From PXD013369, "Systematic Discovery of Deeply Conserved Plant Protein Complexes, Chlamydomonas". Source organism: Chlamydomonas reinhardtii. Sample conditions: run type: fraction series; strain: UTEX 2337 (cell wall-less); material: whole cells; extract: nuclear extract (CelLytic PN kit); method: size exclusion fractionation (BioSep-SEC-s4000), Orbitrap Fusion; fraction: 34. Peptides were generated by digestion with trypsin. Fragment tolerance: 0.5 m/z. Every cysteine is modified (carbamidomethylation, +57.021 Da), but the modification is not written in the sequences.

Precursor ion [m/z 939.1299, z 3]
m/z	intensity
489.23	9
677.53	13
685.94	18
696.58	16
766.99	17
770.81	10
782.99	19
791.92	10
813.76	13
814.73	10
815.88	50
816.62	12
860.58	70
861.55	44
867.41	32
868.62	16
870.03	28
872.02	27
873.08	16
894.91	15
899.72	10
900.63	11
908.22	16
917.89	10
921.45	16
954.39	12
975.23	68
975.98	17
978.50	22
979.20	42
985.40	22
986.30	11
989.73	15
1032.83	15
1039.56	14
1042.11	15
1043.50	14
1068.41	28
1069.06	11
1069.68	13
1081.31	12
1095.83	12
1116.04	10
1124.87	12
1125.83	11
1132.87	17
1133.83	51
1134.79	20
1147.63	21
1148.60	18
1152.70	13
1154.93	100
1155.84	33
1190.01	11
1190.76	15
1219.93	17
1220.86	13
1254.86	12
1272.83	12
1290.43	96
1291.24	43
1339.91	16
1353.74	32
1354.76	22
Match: HVAELMADPAAEVKPMVNQFEVHPR (99%)
Modified residues: none
Molecular formula: C124H195N35O36S2
Explained intensity: 40%
Bond coverage: 11 of 24
Neutral mass: 2814.368 Da
Order taken from the database: P9-K14, P15-E21, V22-H23, P24-R25
Labelled peaks:
489.23	9	none
677.53	13	y11(2+)
685.94	18	none
696.58	16	none
766.99	17	none
770.81	10	none
782.99	19	none
791.92	10	none
813.76	13	none
814.73	10	none
815.88	50	none
816.62	12	none
860.58	70	y23(3+)
861.55	44	none
867.41	32	b8
868.62	16	none
870.03	28	none
872.02	27	none
873.08	16	none
894.91	15	none
899.72	10	none
900.63	11	none
908.22	16	none
917.89	10	none
921.45	16	none
954.39	12	none
975.23	68	y17(2+)
975.98	17	none
978.50	22	none
979.20	42	none
985.40	22	none
986.30	11	none
989.73	15	none
1032.83	15	y18(2+)
1039.56	14	none
1042.11	15	none
1043.50	14	none
1068.41	28	y19(2+)
1069.06	11	none
1069.68	13	none
1081.31	12	none
1095.83	12	none
1116.04	10	none
1124.87	12	none
1125.83	11	none
1132.87	17	none
1133.83	51	y20(2+)
1134.79	20	none
1147.63	21	none
1148.60	18	none
1152.70	13	none
1154.93	100	b21(2+)
1155.84	33	none
1190.01	11	y21(2+)
1190.76	15	none
1219.93	17	none
1220.86	13	none
1254.86	12	y22(2+)
1272.83	12	b23(2+)
1290.43	96	y23(2+)
1291.24	43	none
1339.91	16	y24(2+)
1353.74	32	y11
1354.76	22	y11 isotope